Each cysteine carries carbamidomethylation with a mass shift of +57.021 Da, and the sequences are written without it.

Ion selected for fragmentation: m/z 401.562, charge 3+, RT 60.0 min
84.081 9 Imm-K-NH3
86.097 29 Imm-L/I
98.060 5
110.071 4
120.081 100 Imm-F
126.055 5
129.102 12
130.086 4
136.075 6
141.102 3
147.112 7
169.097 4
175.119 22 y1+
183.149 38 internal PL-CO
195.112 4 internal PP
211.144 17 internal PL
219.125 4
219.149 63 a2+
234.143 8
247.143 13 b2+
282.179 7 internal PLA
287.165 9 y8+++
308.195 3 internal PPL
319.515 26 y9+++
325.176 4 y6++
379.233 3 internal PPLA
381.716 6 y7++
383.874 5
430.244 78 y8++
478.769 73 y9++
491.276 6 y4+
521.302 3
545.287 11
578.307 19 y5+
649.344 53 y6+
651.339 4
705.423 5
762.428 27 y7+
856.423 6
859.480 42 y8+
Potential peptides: {"VFPPLASGMKR": "99%"}
Elemental formula: C55H91N15O13S; Calculated monoisotopic mass: 1201.6641 Da; Bond coverage: 7 of 10; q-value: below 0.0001; Source protein: Probable cytosol aminopeptidase (pepA, A0ABN3ZFQ5); Position in protein: 58-68; Residues the ladder does not order: V1-F2, G8-K10

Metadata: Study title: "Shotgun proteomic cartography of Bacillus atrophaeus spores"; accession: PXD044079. The sample is from Bacillus atrophaeus ATCC 9372. Sample conditions: strain: ATCC 9372; material: spores; extract: SDS-PAGE single band, trypsin digest. enzyme=trypsin. MS instrument: Q Exactive HF.